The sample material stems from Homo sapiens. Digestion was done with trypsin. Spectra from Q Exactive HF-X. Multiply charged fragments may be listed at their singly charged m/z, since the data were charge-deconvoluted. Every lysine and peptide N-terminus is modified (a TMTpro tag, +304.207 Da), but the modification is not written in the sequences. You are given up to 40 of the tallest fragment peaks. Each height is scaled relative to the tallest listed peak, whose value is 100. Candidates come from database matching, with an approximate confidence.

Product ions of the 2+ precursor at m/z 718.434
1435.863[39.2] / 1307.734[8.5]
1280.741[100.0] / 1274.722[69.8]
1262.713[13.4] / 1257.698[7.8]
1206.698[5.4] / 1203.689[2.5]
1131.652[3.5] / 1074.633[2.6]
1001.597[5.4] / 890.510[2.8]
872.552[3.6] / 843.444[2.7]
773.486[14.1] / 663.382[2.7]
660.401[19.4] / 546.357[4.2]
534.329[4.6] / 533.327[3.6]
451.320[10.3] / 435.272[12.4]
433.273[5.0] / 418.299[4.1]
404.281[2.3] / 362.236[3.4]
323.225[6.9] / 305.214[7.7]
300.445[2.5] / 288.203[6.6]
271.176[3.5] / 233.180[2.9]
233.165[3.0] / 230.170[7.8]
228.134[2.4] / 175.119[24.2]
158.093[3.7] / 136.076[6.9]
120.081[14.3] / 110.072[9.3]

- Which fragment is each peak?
    120.081 Imm-F
  158.093 y(1)-NH3+
  175.119 y(1)+
  271.176 y(2)-NH3+
  288.203 y(2)+
  305.214 whole tag
  362.236 b(1)+
  433.273 b(2)+
  435.272 y(3)+
  546.357 b(3)+
  660.401 b(4)+
  663.382 y(5)+
  773.486 b(5)+
  872.552 b(6)+
  890.510 y(7)+
  1001.597 b(7)+
  1074.633 y(9)+
  1435.863 prec+

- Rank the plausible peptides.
  GALNIVEFLR
ID confidence: 99%

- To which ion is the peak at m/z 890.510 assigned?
  m/z 890.510 is y(7)+: the last 7 residues (NIVEFLR), charge 1+.

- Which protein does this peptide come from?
  Xin actin-binding repeat-containing protein 2 (XIRP2, A4UGR9), residues 2765 to 2774.

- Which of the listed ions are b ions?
  b1, b2, b3, b4, b5, b6 and b7.

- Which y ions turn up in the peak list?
  y1, y2, y3, y5, y7 and y9.